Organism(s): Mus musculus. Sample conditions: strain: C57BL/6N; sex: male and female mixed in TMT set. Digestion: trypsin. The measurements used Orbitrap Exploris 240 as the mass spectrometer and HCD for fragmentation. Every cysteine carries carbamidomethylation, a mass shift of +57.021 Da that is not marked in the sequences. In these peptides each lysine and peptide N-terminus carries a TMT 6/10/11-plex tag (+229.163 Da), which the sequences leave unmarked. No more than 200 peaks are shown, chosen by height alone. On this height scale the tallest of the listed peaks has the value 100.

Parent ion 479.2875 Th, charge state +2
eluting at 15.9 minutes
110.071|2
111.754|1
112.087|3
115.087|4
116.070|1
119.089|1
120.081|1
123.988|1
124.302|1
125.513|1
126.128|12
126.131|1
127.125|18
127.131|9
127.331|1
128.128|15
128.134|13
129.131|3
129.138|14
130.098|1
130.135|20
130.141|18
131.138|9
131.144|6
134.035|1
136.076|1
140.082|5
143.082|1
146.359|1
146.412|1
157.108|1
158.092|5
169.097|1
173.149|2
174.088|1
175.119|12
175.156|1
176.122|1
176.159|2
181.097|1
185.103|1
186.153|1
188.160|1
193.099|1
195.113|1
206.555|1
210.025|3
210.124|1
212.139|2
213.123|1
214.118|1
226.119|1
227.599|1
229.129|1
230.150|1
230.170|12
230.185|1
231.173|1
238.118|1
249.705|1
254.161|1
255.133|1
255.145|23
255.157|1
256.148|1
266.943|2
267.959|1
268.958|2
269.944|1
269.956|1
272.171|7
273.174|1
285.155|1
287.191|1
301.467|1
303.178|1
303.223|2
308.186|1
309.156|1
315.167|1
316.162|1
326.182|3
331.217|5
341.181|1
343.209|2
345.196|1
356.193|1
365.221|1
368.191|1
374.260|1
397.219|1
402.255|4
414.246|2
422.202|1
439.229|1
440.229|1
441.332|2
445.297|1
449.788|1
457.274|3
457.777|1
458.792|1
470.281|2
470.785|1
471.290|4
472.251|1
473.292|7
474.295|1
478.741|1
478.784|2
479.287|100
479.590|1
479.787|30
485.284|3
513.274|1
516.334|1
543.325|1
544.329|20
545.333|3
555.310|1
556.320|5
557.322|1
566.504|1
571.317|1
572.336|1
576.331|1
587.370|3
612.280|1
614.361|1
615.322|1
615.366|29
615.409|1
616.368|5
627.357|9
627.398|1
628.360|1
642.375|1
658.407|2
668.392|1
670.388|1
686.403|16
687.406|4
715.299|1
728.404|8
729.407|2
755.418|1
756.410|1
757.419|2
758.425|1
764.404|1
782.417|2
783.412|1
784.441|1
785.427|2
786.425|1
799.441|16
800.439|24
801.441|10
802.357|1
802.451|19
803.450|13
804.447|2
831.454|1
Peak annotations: 175.119 -> y1 | 272.171 -> y2 | 343.209 -> y3 | 414.246 -> y4 | 485.284 -> y5 | 556.320 -> y6 | 627.357 -> y7 | 331.217 -> b1 | 402.255 -> b2 | 473.292 -> b3 | 544.329 -> b4 | 615.366 -> b5 | 686.403 -> b6 | 157.108 -> y1-H2O | 158.092 -> y1-NH3 | 254.161 -> y2-H2O | 255.145 -> y2-NH3 | 326.182 -> y3-NH3 | 397.219 -> y4-NH3 | 668.392 -> b6-H2O | 303.223 -> a1 | 374.260 -> a2 | 445.297 -> a3 | 516.334 -> a4 | 587.370 -> a5 | 658.407 -> a6 | 470.281 -> precursor-H2O++ | 479.287 -> precursor++ | 115.087 -> AA-CO internal | 143.082 -> AA internal | 169.097 -> AP internal | 214.118 -> AAA internal | 285.155 -> AAAA internal | 112.087 -> imm. R-NH3 | 230.170 -> whole tag | 126.128 -> tag reporter | 126.131 -> tag reporter | 127.125 -> tag reporter | 127.131 -> tag reporter | 128.128 -> tag reporter | 128.134 -> tag reporter | 129.131 -> tag reporter | 129.138 -> tag reporter | 130.135 -> tag reporter | 130.141 -> tag reporter | 131.138 -> tag reporter | 131.144 -> tag reporter | 176.122 -> y1 iso1 | 231.173 -> whole tag iso1 | 256.148 -> y2-NH3 iso1 | 273.174 -> y2 iso1 | 470.785 -> precursor-H2O++ iso1 | 474.295 -> b3 iso1 | 479.787 -> precursor++ iso1 | 545.333 -> b4 iso1 | 557.322 -> y6 iso1 | 616.368 -> b5 iso1 | 628.360 -> y7 iso1 | 687.406 -> b6 iso1
Sequences that fit:
1. TAAAAAPR | 0.99
PTMs: only the fixed ones
Elemental formula: C38[13C]4H73N12[15N]O12
Calculated monoisotopic mass: 956.5606 Da
Explained intensity: 72%
Bonds covered: 7 of 7
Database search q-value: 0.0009
Protein: Succinate dehydrogenase [ubiquinone] iron-sulfur subunit, mitochondrial (Sdhb, Q9CQA3)
Protein positions: 33-40
Taxon: Mus musculus
Measured neutral mass: 956.560 Da
Peptide ends: one end was not made by the enzyme